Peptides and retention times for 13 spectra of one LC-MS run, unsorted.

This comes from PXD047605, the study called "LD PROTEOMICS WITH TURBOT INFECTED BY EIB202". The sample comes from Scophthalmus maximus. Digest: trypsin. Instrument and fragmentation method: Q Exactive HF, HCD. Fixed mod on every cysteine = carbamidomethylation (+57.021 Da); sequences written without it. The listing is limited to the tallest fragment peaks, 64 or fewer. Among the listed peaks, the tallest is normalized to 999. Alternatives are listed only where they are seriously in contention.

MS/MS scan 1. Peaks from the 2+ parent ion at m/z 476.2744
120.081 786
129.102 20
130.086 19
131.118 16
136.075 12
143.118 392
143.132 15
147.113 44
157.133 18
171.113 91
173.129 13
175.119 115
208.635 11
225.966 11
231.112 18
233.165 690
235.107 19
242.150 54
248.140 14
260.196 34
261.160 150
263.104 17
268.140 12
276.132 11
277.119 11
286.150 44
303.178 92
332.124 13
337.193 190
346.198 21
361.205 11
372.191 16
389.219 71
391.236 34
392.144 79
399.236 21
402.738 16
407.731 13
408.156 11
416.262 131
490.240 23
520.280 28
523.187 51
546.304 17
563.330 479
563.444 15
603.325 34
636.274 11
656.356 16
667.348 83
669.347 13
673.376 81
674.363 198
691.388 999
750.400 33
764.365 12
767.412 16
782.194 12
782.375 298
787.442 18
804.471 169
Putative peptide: FLQFLQR
Conf.: 85%
Other possibilities: FLQFIQR, probability 10%
The I/L forms fit the peaks equally well.
Fragment assignments, assuming the first:
120.081 786 imm F
129.102 20 ?
130.086 19 ?
131.118 16 ?
136.075 12 ?
143.118 392 ?
143.132 15 ?
147.113 44 ?
157.133 18 ?
171.113 91 ?
173.129 13 ?
175.119 115 y1
208.635 11 ?
225.966 11 ?
231.112 18 ?
233.165 690 a2
235.107 19 ?
242.150 54 LQ internal
248.140 14 QF-CO internal
260.196 34 ?
261.160 150 b2
263.104 17 ?
268.140 12 ?
276.132 11 QF internal
277.119 11 ?
286.150 44 y2-NH3
303.178 92 y2
332.124 13 ?
337.193 190 ?
346.198 21 y5^2
361.205 11 ?
372.191 16 b3-NH3
389.219 71 b3
391.236 34 ?
392.144 79 ?
399.236 21 y3-NH3
402.738 16 y6^2
407.731 13 ?
408.156 11 ?
416.262 131 y3
490.240 23 ?
520.280 28 ?
523.187 51 ?
546.304 17 y4-NH3
563.330 479 y4
563.444 15 ?
603.325 34 ?
636.274 11 ?
656.356 16 ?
667.348 83 ?
669.347 13 ?
673.376 81 ?
674.363 198 y5-NH3
691.388 999 y5
750.400 33 ?
764.365 12 ?
767.412 16 ?
782.194 12 ?
782.375 298 ?
787.442 18 y6-NH3
804.471 169 y6
Probable second peptide in the scan: GLDFEMIK (2+, m/z 476.74): 147.11 (y1), 171.11 (b2), 260.20 (y2), 391.24 (y3), 520.28 (y4), 667.35 (y5), 782.38 (y6)
RT: 46.5 min

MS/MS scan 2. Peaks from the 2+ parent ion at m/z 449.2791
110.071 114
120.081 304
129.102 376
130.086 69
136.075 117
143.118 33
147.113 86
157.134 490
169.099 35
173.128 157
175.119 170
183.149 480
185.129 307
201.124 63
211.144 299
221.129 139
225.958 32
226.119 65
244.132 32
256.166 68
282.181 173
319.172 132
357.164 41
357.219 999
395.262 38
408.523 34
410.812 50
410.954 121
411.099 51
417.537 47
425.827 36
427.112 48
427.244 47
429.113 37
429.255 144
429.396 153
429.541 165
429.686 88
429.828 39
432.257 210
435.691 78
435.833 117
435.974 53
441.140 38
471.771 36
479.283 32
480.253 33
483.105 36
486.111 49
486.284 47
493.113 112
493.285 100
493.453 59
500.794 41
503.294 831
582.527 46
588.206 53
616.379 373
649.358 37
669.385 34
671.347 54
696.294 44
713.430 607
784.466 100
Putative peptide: IAPLAIGSR
Conf.: 99%
Fragment assignments:
110.071 114 ?
120.081 304 ?
129.102 376 ?
130.086 69 ?
136.075 117 ?
143.118 33 ?
147.113 86 ?
157.134 490 a2
169.099 35 AP internal
173.128 157 ?
175.119 170 y1
183.149 480 PL-CO internal
185.129 307 b2
201.124 63 ?
211.144 299 PL internal
221.129 139 ?
225.958 32 ?
226.119 65 ?
244.132 32 ?
256.166 68 ?
282.181 173 b3
319.172 132 y3
357.164 41 ?
357.219 999 y7^2
395.262 38 b4
408.523 34 ?
410.812 50 ?
410.954 121 ?
411.099 51 ?
417.537 47 ?
425.827 36 ?
427.112 48 ?
427.244 47 ?
429.113 37 ?
429.255 144 ?
429.396 153 ?
429.541 165 ?
429.686 88 ?
429.828 39 ?
432.257 210 y4
435.691 78 ?
435.833 117 ?
435.974 53 ?
441.140 38 ?
471.771 36 ?
479.283 32 ?
480.253 33 ?
483.105 36 ?
486.111 49 ?
486.284 47 ?
493.113 112 ?
493.285 100 ?
493.453 59 ?
500.794 41 ?
503.294 831 y5
582.527 46 ?
588.206 53 ?
616.379 373 y6
649.358 37 ?
669.385 34 ?
671.347 54 ?
696.294 44 ?
713.430 607 y7
784.466 100 y8
RT: 27.8 min

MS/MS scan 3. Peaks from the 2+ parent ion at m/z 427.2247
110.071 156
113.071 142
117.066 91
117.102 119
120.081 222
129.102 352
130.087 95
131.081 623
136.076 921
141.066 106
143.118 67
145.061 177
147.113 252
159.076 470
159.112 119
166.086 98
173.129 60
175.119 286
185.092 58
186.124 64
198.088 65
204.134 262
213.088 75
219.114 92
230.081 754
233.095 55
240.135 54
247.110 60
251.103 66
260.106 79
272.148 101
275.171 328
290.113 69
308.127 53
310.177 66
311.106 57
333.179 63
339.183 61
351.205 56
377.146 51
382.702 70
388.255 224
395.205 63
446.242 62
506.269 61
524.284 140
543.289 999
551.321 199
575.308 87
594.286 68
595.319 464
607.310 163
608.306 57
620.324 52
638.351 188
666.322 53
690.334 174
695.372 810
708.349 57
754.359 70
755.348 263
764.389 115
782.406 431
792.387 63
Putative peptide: ASGSYLAGK
Conf.: 99%
Fragment assignments:
110.071 156 ?
113.071 142 ?
117.066 91 SG-CO internal
117.102 119 ?
120.081 222 ?
129.102 352 y1-H2O
130.087 95 y1-NH3
131.081 623 a2
136.076 921 imm Y
141.066 106 b2-H2O
143.118 67 ?
145.061 177 SG internal
147.113 252 y1
159.076 470 b2
159.112 119 ?
166.086 98 ?
173.129 60 ?
175.119 286 ?
185.092 58 ?
186.124 64 y2-H2O
198.088 65 b3-H2O
204.134 262 y2
213.088 75 ?
219.114 92 ?
230.081 754 ?
233.095 55 ?
240.135 54 ?
247.110 60 ?
251.103 66 SY internal
260.106 79 ?
272.148 101 ?
275.171 328 y3
290.113 69 GSY-H2O internal
308.127 53 GSY internal
310.177 66 ?
311.106 57 ?
333.179 63 ?
339.183 61 y7-H2O^2
351.205 56 ?
377.146 51 ?
382.702 70 y8-H2O^2
388.255 224 y4
395.205 63 ?
446.242 62 ?
506.269 61 ?
524.284 140 ?
543.289 999 ?
551.321 199 y5
575.308 87 ?
594.286 68 ?
595.319 464 ?
607.310 163 ?
608.306 57 ?
620.324 52 ?
638.351 188 y6
666.322 53 ?
690.334 174 ?
695.372 810 y7
708.349 57 ?
754.359 70 ?
755.348 263 ?
764.389 115 y8-H2O
782.406 431 y8
792.387 63 ?
RT: 7.2 min

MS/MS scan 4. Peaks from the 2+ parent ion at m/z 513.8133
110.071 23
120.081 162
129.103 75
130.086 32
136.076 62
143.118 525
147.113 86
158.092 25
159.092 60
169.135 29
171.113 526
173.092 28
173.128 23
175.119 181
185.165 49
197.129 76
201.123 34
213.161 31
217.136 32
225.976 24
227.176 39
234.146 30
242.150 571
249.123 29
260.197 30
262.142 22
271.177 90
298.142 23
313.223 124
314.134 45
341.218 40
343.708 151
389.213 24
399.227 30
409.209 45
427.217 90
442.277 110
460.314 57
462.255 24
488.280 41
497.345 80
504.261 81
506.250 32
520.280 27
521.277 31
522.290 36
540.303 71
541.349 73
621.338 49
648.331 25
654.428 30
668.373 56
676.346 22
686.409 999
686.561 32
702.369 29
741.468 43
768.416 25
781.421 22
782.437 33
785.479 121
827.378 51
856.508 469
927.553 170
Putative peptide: VAAVPESLLK
Conf.: 99%
Fragment assignments:
110.071 23 ?
120.081 162 ?
129.103 75 y1-H2O
130.086 32 y1-NH3
136.076 62 ?
143.118 525 a2
147.113 86 y1
158.092 25 ?
159.092 60 ?
169.135 29 VP-CO internal
171.113 526 b2
173.092 28 ?
173.128 23 SL-CO internal
175.119 181 ?
185.165 49 ?
197.129 76 VP internal
201.123 34 SL internal
213.161 31 ?
217.136 32 ?
225.976 24 ?
227.176 39 LL internal
234.146 30 ?
242.150 571 b3
249.123 29 ?
260.197 30 y2
262.142 22 ?
271.177 90 ?
298.142 23 ?
313.223 124 a4
314.134 45 PES internal
341.218 40 b4
343.708 151 y6^2
389.213 24 ?
399.227 30 ?
409.209 45 ?
427.217 90 PESL internal
442.277 110 ?
460.314 57 y4
462.255 24 ?
488.280 41 ?
497.345 80 ?
504.261 81 ?
506.250 32 ?
520.280 27 ?
521.277 31 ?
522.290 36 ?
540.303 71 PESLL internal
541.349 73 ?
621.338 49 ?
648.331 25 ?
654.428 30 ?
668.373 56 ?
676.346 22 ?
686.409 999 y6
686.561 32 ?
702.369 29 ?
741.468 43 ?
768.416 25 ?
781.421 22 ?
782.437 33 ?
785.479 121 y7
827.378 51 ?
856.508 469 y8
927.553 170 y9
Probable second peptide in the scan: AVDSLVPIGR (2+, m/z 513.80): 175.12 (y1), 442.28 (y4), 541.35 (y5), 654.43 (y6), 741.47 (y7)
RT: 36.7 min

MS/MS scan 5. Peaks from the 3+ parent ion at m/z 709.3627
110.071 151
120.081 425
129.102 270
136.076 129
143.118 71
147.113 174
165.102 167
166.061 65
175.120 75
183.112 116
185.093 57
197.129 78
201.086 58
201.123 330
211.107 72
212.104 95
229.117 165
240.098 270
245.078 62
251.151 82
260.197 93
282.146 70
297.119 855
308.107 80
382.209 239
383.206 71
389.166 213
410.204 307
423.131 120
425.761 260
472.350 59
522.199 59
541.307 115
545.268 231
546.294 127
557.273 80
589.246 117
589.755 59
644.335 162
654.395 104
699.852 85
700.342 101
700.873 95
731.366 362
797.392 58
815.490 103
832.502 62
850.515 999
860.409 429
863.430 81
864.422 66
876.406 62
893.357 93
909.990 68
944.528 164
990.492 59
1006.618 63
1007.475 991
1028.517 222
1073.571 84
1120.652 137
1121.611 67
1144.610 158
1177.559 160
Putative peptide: FCDVEQNLNGVPVLHSGLK
Conf.: 99%
Fragment assignments:
110.071 151 imm H
120.081 425 imm F
129.102 270 y1-H2O
136.076 129 ?
143.118 71 ?
147.113 174 y1
165.102 167 ?
166.061 65 ?
175.120 75 ?
183.112 116 ?
185.093 57 ?
197.129 78 ?
201.086 58 ?
201.123 330 ?
211.107 72 ?
212.104 95 ?
229.117 165 ?
240.098 270 ?
245.078 62 ?
251.151 82 ?
260.197 93 y2
282.146 70 ?
297.119 855 ?
308.107 80 b2
382.209 239 ?
383.206 71 ?
389.166 213 ?
410.204 307 ?
423.131 120 b3
425.761 260 y8^2
472.350 59 ?
522.199 59 b4
541.307 115 y5
545.268 231 ?
546.294 127 ?
557.273 80 ?
589.246 117 ?
589.755 59 ?
644.335 162 ?
654.395 104 y6
699.852 85 ?
700.342 101 ?
700.873 95 ?
731.366 362 ?
797.392 58 ?
815.490 103 ?
832.502 62 y8-H2O
850.515 999 y8
860.409 429 ?
863.430 81 ?
864.422 66 ?
876.406 62 ?
893.357 93 b7
909.990 68 y17^2
944.528 164 ?
990.492 59 b18^2
1006.618 63 y10
1007.475 991 ?
1028.517 222 ?
1073.571 84 ?
1120.652 137 y11
1121.611 67 ?
1144.610 158 ?
1177.559 160 ?
RT: 47.1 min

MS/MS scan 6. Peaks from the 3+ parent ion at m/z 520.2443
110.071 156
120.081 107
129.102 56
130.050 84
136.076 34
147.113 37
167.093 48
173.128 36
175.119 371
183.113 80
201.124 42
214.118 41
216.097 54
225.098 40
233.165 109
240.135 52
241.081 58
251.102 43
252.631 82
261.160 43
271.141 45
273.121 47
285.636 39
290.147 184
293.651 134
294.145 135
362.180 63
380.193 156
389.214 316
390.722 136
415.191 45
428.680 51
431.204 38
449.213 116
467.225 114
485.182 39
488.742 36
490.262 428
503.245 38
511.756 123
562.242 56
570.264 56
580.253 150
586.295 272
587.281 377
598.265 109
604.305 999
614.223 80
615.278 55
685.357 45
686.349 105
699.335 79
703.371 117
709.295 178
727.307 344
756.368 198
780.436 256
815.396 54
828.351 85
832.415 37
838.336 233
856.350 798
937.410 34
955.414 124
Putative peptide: ELHSMEEVNTVDR
Conf.: 99%
Fragment assignments:
110.071 156 imm H
120.081 107 ?
129.102 56 ?
130.050 84 ?
136.076 34 ?
147.113 37 ?
167.093 48 ?
173.128 36 TV-CO internal
175.119 371 y1
183.113 80 TV-H2O internal
201.124 42 TV internal
214.118 41 VN internal
216.097 54 NT internal
225.098 40 HS internal
233.165 109 ?
240.135 52 ?
241.081 58 ?
251.102 43 ?
252.631 82 ?
261.160 43 ?
271.141 45 ?
273.121 47 y2-NH3
285.636 39 ?
290.147 184 y2
293.651 134 y5-H2O^2
294.145 135 y5-NH3^2
362.180 63 b3-H2O
380.193 156 b3
389.214 316 y3
390.722 136 ?
415.191 45 ?
428.680 51 b7^2
431.204 38 ?
449.213 116 b4-H2O
467.225 114 b4
485.182 39 HSME internal
488.742 36 ?
490.262 428 y4
503.245 38 ?
511.756 123 ?
562.242 56 ?
570.264 56 ?
580.253 150 b5-H2O
586.295 272 y5-H2O
587.281 377 y5-NH3
598.265 109 b5
604.305 999 y5
614.223 80 ?
615.278 55 ?
685.357 45 y6-H2O
686.349 105 y6-NH3
699.335 79 ?
703.371 117 y6
709.295 178 b6-H2O
727.307 344 b6
756.368 198 ?
780.436 256 ?
815.396 54 y7-NH3
828.351 85 a7
832.415 37 y7
838.336 233 b7-H2O
856.350 798 b7
937.410 34 b8-H2O
955.414 124 b8
RT: 13.5 min

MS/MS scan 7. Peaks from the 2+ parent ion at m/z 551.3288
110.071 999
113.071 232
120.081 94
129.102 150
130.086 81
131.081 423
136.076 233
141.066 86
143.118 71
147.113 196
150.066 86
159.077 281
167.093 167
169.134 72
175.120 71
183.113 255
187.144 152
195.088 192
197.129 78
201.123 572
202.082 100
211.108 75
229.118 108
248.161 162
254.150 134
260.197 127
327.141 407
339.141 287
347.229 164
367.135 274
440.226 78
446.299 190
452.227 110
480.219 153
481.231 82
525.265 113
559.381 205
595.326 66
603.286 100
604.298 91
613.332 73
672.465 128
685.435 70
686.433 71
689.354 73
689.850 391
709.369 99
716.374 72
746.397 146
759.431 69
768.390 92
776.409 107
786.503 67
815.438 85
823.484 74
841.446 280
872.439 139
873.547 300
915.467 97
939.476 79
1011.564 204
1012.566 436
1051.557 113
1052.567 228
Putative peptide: EVSNLLVVTK
Conf.: 99%
Fragment assignments:
110.071 999 ?
113.071 232 ?
120.081 94 ?
129.102 150 y1-H2O
130.086 81 y1-NH3
131.081 423 ?
136.076 233 ?
141.066 86 ?
143.118 71 ?
147.113 196 y1
150.066 86 ?
159.077 281 ?
167.093 167 ?
169.134 72 ?
175.120 71 ?
183.113 255 ?
187.144 152 ?
195.088 192 ?
197.129 78 ?
201.123 572 a2
202.082 100 ?
211.108 75 b2-H2O
229.118 108 b2
248.161 162 y2
254.150 134 ?
260.197 127 ?
327.141 407 ?
339.141 287 ?
347.229 164 y3
367.135 274 ?
440.226 78 ?
446.299 190 y4
452.227 110 ?
480.219 153 ?
481.231 82 ?
525.265 113 b5-H2O
559.381 205 y5
595.326 66 ?
603.286 100 ?
604.298 91 ?
613.332 73 ?
672.465 128 y6
685.435 70 ?
686.433 71 ?
689.354 73 ?
689.850 391 ?
709.369 99 ?
716.374 72 ?
746.397 146 ?
759.431 69 ?
768.390 92 ?
776.409 107 ?
786.503 67 y7
815.438 85 ?
823.484 74 ?
841.446 280 ?
872.439 139 ?
873.547 300 y8
915.467 97 ?
939.476 79 ?
1011.564 204 ?
1012.566 436 ?
1051.557 113 ?
1052.567 228 ?
RT: 36.0 min

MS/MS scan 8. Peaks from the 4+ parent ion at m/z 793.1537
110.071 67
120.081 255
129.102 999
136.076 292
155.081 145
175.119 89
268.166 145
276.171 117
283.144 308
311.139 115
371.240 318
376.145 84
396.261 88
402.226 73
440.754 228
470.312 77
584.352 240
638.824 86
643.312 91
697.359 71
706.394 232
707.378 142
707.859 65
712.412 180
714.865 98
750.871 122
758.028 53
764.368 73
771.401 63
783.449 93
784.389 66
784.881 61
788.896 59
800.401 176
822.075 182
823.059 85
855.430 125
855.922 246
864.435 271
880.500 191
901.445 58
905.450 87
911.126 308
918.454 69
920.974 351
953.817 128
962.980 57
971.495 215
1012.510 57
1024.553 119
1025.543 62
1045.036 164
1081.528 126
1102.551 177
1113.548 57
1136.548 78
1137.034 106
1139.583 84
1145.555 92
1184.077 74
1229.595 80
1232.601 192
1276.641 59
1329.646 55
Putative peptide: YFKPGLPYDFTIQVSHHDGSPAQNVPVR
Conf.: 99%
Fragment assignments:
110.071 67 imm H
120.081 255 imm F
129.102 999 ?
136.076 292 imm Y
155.081 145 PG internal
175.119 89 y1
268.166 145 PGL internal
276.171 117 FK internal
283.144 308 a2
311.139 115 b2
371.240 318 y3
376.145 84 ?
396.261 88 KPGL internal
402.226 73 b7^2
440.754 228 y8^2
470.312 77 y4
584.352 240 y5
638.824 86 y12^2
643.312 91 PGLPYD internal
697.359 71 ?
706.394 232 b6
707.378 142 ?
707.859 65 ?
712.412 180 y6
714.865 98 ?
750.871 122 y14^2
758.028 53 ?
764.368 73 ?
771.401 63 ?
783.449 93 y7
784.389 66 ?
784.881 61 ?
788.896 59 precursor-NH3^4
800.401 176 y15^2
822.075 182 y22^3
823.059 85 ?
855.430 125 y16-H2O^2
855.922 246 y16-NH3^2
864.435 271 y16^2
880.500 191 y8
901.445 58 ?
905.450 87 ?
911.126 308 y25^3
918.454 69 ?
920.974 351 y17^2
953.817 128 y26^3
962.980 57 y18-NH3^2
971.495 215 y18^2
1012.510 57 ?
1024.553 119 y10
1025.543 62 ?
1045.036 164 y19^2
1081.528 126 b9
1102.551 177 y20^2
1113.548 57 ?
1136.548 78 b20-H2O^2
1137.034 106 b20-NH3^2
1139.583 84 y11
1145.555 92 b20^2
1184.077 74 y21^2
1229.595 80 b22^2
1232.601 192 y22^2
1276.641 59 y12
1329.646 55 b11
RT: 47.7 min

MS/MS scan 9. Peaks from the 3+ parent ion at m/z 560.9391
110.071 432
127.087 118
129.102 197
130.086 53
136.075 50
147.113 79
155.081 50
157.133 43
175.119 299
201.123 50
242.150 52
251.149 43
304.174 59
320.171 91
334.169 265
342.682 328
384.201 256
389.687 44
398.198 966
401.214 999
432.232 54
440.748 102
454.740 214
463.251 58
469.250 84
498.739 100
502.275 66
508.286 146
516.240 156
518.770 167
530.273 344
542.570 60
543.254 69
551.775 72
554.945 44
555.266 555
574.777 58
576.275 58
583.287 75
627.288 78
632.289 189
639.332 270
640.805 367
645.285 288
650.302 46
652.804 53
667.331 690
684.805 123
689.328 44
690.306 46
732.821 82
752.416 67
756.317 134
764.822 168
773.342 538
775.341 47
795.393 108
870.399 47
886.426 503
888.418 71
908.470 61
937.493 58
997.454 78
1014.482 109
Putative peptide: RFPEHQLQEDPER
Conf.: 99%
Fragment assignments:
110.071 432 imm H
127.087 118 ?
129.102 197 ?
130.086 53 ?
136.075 50 ?
147.113 79 ?
155.081 50 ?
157.133 43 ?
175.119 299 y1
201.123 50 ?
242.150 52 ?
251.149 43 ?
304.174 59 b2
320.171 91 ?
334.169 265 b5^2
342.682 328 ?
384.201 256 b3-NH3
389.687 44 b6-NH3^2
398.198 966 b6^2
401.214 999 y3
432.232 54 ?
440.748 102 ?
454.740 214 b7^2
463.251 58 ?
469.250 84 ?
498.739 100 y8-H2O^2
502.275 66 a4
508.286 146 ?
516.240 156 y4
518.770 167 b8^2
530.273 344 b4
542.570 60 ?
543.254 69 ?
551.775 72 ?
554.945 44 ?
555.266 555 precursor-NH3^3
574.777 58 b9-NH3^2
576.275 58 y9^2
583.287 75 b9^2
627.288 78 ?
632.289 189 b10-NH3^2
639.332 270 ?
640.805 367 b10^2
645.285 288 y5
650.302 46 b5-NH3
652.804 53 ?
667.331 690 b5
684.805 123 ?
689.328 44 b11^2
690.306 46 ?
732.821 82 ?
752.416 67 ?
756.317 134 y6-NH3
764.822 168 ?
773.342 538 y6
775.341 47 ?
795.393 108 b6
870.399 47 ?
886.426 503 y7
888.418 71 ?
908.470 61 b7
937.493 58 ?
997.454 78 y8-NH3
1014.482 109 y8
Probable second peptide in the scan: ALGQIGGHGGVR (2+, m/z 561.31): 242.15 (b3), 639.33 (y7), 752.42 (y8), 937.49 (y10)
RT: 7.9 min

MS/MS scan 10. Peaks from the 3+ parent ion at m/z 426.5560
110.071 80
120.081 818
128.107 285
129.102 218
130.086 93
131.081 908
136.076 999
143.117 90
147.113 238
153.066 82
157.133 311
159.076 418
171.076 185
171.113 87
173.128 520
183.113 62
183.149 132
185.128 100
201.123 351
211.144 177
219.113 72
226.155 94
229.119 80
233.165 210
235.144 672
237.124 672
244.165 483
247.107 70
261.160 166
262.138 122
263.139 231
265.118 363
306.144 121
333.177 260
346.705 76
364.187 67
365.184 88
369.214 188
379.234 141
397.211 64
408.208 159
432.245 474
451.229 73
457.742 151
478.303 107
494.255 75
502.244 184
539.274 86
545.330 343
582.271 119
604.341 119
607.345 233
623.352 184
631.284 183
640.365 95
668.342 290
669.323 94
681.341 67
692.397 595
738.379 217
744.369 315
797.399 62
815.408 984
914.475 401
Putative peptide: VTYVALEHMSK
Conf.: 99%
Fragment assignments:
110.071 80 imm H
120.081 818 ?
128.107 285 ?
129.102 218 y1-H2O
130.086 93 y1-NH3
131.081 908 ?
136.076 999 imm Y
143.117 90 ?
147.113 238 y1
153.066 82 ?
157.133 311 ?
159.076 418 ?
171.076 185 ?
171.113 87 ?
173.128 520 a2
183.113 62 b2-H2O
183.149 132 ?
185.128 100 ?
201.123 351 b2
211.144 177 ?
219.113 72 ?
226.155 94 ?
229.119 80 ?
233.165 210 ?
235.144 672 ?
237.124 672 ?
244.165 483 ?
247.107 70 ?
261.160 166 ?
262.138 122 ?
263.139 231 ?
265.118 363 ?
306.144 121 ?
333.177 260 ?
346.705 76 ?
364.187 67 b3
365.184 88 y3
369.214 188 ?
379.234 141 ?
397.211 64 ?
408.208 159 y7^2
432.245 474 ?
451.229 73 ALEH internal
457.742 151 y8^2
478.303 107 ?
494.255 75 ?
502.244 184 y4
539.274 86 y9^2
545.330 343 ?
582.271 119 ?
604.341 119 ?
607.345 233 ?
623.352 184 ?
631.284 183 y5
640.365 95 ?
668.342 290 ?
669.323 94 ?
681.341 67 ?
692.397 595 ?
738.379 217 ?
744.369 315 y6
797.399 62 y7-H2O
815.408 984 y7
914.475 401 y8
RT: 21.4 min

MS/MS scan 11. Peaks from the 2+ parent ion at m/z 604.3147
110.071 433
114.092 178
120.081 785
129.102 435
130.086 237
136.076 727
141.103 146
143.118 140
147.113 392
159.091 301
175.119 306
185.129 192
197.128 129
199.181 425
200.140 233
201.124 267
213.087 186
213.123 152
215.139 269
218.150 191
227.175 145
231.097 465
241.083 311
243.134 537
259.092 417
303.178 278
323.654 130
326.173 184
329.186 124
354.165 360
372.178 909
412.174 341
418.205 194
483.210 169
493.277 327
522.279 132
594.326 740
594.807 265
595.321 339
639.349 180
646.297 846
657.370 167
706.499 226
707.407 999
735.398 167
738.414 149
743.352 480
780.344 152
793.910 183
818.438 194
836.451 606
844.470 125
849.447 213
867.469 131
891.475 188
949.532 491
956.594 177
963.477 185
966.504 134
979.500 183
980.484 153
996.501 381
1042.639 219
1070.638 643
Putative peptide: EELELTFQAK
Conf.: 99%
Fragment assignments:
110.071 433 ?
114.092 178 ?
120.081 785 imm F
129.102 435 y1-H2O
130.086 237 y1-NH3
136.076 727 ?
141.103 146 ?
143.118 140 ?
147.113 392 y1
159.091 301 ?
175.119 306 ?
185.129 192 ?
197.128 129 ?
199.181 425 ?
200.140 233 y2-H2O
201.124 267 y2-NH3
213.087 186 ?
213.123 152 ?
215.139 269 ?
218.150 191 y2
227.175 145 ?
231.097 465 a2
241.083 311 b2-H2O
243.134 537 ?
259.092 417 b2
303.178 278 ?
323.654 130 ?
326.173 184 ?
329.186 124 y3-NH3
354.165 360 b3-H2O
372.178 909 b3
412.174 341 ?
418.205 194 ?
483.210 169 b4-H2O
493.277 327 y4
522.279 132 ?
594.326 740 y5
594.807 265 ?
595.321 339 ?
639.349 180 ?
646.297 846 ?
657.370 167 ?
706.499 226 ?
707.407 999 y6
735.398 167 ?
738.414 149 ?
743.352 480 ?
780.344 152 ?
793.910 183 ?
818.438 194 y7-H2O
836.451 606 y7
844.470 125 ?
849.447 213 ?
867.469 131 ?
891.475 188 ?
949.532 491 y8
956.594 177 ?
963.477 185 ?
966.504 134 ?
979.500 183 ?
980.484 153 ?
996.501 381 ?
1042.639 219 ?
1070.638 643 ?
RT: 39.3 min

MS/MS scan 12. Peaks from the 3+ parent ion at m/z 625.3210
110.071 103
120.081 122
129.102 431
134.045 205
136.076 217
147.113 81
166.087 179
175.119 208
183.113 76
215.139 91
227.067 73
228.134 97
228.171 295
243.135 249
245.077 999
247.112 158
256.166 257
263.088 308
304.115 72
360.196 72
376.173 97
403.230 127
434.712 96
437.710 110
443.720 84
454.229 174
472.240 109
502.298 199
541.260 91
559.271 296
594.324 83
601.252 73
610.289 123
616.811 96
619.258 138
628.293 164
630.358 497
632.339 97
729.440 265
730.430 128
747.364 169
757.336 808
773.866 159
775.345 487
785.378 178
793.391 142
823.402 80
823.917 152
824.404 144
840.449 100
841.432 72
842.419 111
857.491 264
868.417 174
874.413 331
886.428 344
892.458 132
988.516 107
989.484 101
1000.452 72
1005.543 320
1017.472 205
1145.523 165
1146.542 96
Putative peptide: QRIEEETMQVQVVER
Conf.: 99%
Fragment assignments:
110.071 103 ?
120.081 122 ?
129.102 431 ?
134.045 205 ?
136.076 217 ?
147.113 81 ?
166.087 179 ?
175.119 208 y1
183.113 76 ?
215.139 91 ?
227.067 73 ?
228.134 97 ?
228.171 295 ?
243.135 249 ?
245.077 999 ?
247.112 158 ?
256.166 257 ?
263.088 308 ?
304.115 72 ?
360.196 72 ?
376.173 97 ?
403.230 127 y3
434.712 96 b7-H2O^2
437.710 110 ?
443.720 84 b7^2
454.229 174 ?
472.240 109 ?
502.298 199 y4
541.260 91 ?
559.271 296 ?
594.324 83 ?
601.252 73 ?
610.289 123 ?
616.811 96 ?
619.258 138 ?
628.293 164 ?
630.358 497 y5
632.339 97 ?
729.440 265 ?
730.430 128 ?
747.364 169 ?
757.336 808 ?
773.866 159 ?
775.345 487 ?
785.378 178 b6
793.391 142 ?
823.402 80 ?
823.917 152 ?
824.404 144 ?
840.449 100 y7-NH3
841.432 72 ?
842.419 111 ?
857.491 264 y7
868.417 174 b7-H2O
874.413 331 ?
886.428 344 b7
892.458 132 ?
988.516 107 y8
989.484 101 ?
1000.452 72 ?
1005.543 320 ?
1017.472 205 b8
1145.523 165 b9
1146.542 96 ?
RT: 23.5 min

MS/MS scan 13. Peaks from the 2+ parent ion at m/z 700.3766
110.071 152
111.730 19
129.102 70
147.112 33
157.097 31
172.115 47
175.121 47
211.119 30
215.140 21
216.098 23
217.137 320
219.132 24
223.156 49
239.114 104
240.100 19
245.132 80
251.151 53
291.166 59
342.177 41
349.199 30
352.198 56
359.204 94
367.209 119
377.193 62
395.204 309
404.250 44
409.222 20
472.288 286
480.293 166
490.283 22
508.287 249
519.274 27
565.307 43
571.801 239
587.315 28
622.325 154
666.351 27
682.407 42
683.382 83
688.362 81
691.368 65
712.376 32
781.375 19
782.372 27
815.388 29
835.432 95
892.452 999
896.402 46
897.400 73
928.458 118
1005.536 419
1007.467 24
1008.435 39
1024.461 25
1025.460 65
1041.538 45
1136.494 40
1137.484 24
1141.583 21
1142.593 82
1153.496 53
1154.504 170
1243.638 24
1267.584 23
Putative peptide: GVTHIGFTDLPSR
Conf.: 90%
Fragment assignments:
110.071 152 imm H
111.730 19 ?
129.102 70 a2
147.112 33 ?
157.097 31 b2
172.115 47 ?
175.121 47 y1
211.119 30 TH-CO internal
215.140 21 ?
216.098 23 ?
217.137 320 ?
219.132 24 ?
223.156 49 HI-CO internal
239.114 104 TH internal
240.100 19 ?
245.132 80 ?
251.151 53 HI internal
291.166 59 ?
342.177 41 y3-NH3
349.199 30 ?
352.198 56 THI internal
359.204 94 y3
367.209 119 a4
377.193 62 b4-H2O
395.204 309 b4
404.250 44 ?
409.222 20 THIG internal
472.288 286 y4
480.293 166 a5
490.283 22 ?
508.287 249 b5
519.274 27 ?
565.307 43 b6
571.801 239 y10^2
587.315 28 y5
622.325 154 y11^2
666.351 27 ?
682.407 42 ?
683.382 83 ?
688.362 81 y6
691.368 65 precursor-H2O^2
712.376 32 b7
781.375 19 ?
782.372 27 ?
815.388 29 ?
835.432 95 y7
892.452 999 y8
896.402 46 ?
897.400 73 ?
928.458 118 b9
1005.536 419 y9
1007.467 24 ?
1008.435 39 ?
1024.461 25 ?
1025.460 65 ?
1041.538 45 b10
1136.494 40 ?
1137.484 24 ?
1141.583 21 ?
1142.593 82 y10
1153.496 53 ?
1154.504 170 ?
1243.638 24 y11
1267.584 23 ?
Probable second peptide in the scan: MIEQDDFDIGSK (2+, m/z 699.31): 147.11 (y1), 245.13 (b2), 291.17 (y3), 404.25 (y4), 519.27 (y5), 781.38 (y7), 896.40 (y8), 1024.46 (y9), 1153.50 (y10)
RT: 31.2 min